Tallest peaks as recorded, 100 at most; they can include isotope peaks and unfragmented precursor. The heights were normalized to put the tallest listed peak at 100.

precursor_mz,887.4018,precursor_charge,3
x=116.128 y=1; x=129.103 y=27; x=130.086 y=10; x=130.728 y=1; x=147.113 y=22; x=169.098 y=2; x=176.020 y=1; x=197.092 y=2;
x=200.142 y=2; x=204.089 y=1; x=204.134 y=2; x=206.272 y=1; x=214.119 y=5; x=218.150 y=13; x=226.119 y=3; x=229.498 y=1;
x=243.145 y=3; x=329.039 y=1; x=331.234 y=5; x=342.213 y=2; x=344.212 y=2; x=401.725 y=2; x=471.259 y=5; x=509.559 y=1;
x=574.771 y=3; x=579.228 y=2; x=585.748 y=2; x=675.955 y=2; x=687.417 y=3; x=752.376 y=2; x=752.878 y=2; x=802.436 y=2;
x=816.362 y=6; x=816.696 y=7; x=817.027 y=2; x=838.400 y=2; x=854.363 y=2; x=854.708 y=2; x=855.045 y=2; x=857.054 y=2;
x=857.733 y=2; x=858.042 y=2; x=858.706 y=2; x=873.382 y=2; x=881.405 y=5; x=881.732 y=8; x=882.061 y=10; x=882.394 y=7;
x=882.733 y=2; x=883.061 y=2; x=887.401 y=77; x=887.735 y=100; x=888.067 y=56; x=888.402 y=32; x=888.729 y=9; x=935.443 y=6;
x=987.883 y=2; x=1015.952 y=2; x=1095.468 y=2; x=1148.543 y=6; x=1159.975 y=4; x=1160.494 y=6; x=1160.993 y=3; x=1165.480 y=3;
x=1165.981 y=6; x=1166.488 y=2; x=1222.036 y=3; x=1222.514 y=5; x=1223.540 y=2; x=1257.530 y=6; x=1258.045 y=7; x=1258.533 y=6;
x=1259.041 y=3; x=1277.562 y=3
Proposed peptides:
1. VNKEC[Carbamidomethyl]C[Carbamidomethyl]H[Carbamidomethyl]GDLLEC[Carbamidomethyl]ADDRAELAK, probability 0.65
2. VNKEC[Carbamidomethyl]C[Carbamidomethyl]HGD[Carbamidomethyl]LLEC[Carbamidomethyl]ADDRAELAK, probability 0.10
The fragments leave the site open.
Fragment assignments, taking the likeliest candidate:
147.113 y1
218.150 y2
331.234 y3
687.417 y6
344.212 y6^2
802.436 y7
401.725 y7^2
1148.543 y10
574.771 y10^2
1277.562 y11
752.376 y13^2
838.400 y15^2
935.443 y16^2
1095.468 y18^2
1159.975 y19^2
816.362 y20^3
214.119 b2
342.213 b3
471.259 b4
579.228 b9^2
1165.480 b19^2
1222.036 b20^2
1257.530 b21^2
129.103 y1-H2O
130.086 y1-NH3
197.092 b2-NH3
881.405 precursor-H2O^3
887.401 precursor^3
243.145 int. NK
752.878 y13^2 isotope
816.696 y20^3 isotope
817.027 y20^3 2nd isotope
881.732 precursor-H2O^3 isotope
882.061 precursor-H2O^3 2nd isotope
882.394 precursor-H2O^3 3rd isotope
887.735 precursor^3 isotope
888.067 precursor^3 2nd isotope
888.402 precursor^3 3rd isotope
1165.981 b19^2 isotope
1166.488 b19^2 2nd isotope

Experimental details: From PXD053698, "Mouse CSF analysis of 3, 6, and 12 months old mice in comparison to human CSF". Species listed for the study: Homo sapiens and Mus musculus. 5 µl CSF digested with LysC/trypsin in deoxycholate buffer, reduced/alkylated, STAGE-tip C18 desalted; nanoLC C18 30 cm column, 200 min gradient, Q Exactive top-10 data-dependent acquisition, label-free quantification. The protein sample was treated with trypsin for digestion. Mass spectrometer: Q Exactive. Fragmentation method: HCD.